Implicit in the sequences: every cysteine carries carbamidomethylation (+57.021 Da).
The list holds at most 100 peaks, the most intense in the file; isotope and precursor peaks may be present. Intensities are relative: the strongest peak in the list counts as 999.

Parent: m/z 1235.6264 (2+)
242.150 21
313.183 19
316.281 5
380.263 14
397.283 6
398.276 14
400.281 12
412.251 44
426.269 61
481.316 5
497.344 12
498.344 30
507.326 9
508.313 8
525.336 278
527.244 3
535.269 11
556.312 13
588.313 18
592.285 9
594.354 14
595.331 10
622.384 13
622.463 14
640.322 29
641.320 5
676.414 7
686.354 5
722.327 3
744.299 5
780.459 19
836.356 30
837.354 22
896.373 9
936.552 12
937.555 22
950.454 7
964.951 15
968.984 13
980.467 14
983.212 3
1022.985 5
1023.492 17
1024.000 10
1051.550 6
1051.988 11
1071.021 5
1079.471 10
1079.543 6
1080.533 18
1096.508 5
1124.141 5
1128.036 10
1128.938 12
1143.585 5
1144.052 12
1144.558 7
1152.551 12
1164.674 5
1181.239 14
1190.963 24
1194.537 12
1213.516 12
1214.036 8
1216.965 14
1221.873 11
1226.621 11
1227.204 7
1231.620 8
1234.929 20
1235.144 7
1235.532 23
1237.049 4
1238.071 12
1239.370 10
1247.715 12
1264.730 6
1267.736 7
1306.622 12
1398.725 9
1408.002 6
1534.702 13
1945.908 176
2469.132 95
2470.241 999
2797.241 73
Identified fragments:
  313.183 b3
  398.276 a4
  412.251 internal AQLV
  426.269 b4
  497.344 a5
  507.326 b5-H2O
  508.313 b5-NH3
  525.336 b5
  527.244 internal PASGVD
  535.269 y4
  592.285 y5
  622.384 b6
  780.459 b8
  836.356 y7
  837.354 y7 isotope
  936.552 b10
  964.951 y18-NH3++
  1022.985 y19++
  1071.021 y20-NH3++
  1079.543 y20++
  1164.674 b12
  1226.621 precursor-H2O++
  1534.702 y13
  1945.908 y18
  2470.241 precursor
Suggested sequence: LAQLVPASGVDIVELEDEGTCVR 0.90
PTMs: only the fixed ones; Elemental formula: C105H176N28O38S; Monoisotopic mass: 2469.2421 Da; Bond coverage: 10 of 22; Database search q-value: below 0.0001; Neutral mass: 2469.238 Da; Residues the ladder does not order: L1-Q3, A7-S8, G9-V10, D11-I12, V13-E16, D17-E18, T20-R23

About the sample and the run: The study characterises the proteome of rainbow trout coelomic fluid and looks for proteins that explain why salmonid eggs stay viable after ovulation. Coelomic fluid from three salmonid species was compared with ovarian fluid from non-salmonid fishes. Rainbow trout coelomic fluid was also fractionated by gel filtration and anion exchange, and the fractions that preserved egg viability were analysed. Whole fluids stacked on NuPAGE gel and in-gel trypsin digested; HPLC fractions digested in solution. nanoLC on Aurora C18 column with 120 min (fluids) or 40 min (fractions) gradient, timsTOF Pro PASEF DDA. Protein digestion was performed with trypsin. What were the spectra measured on? timsTOF Pro.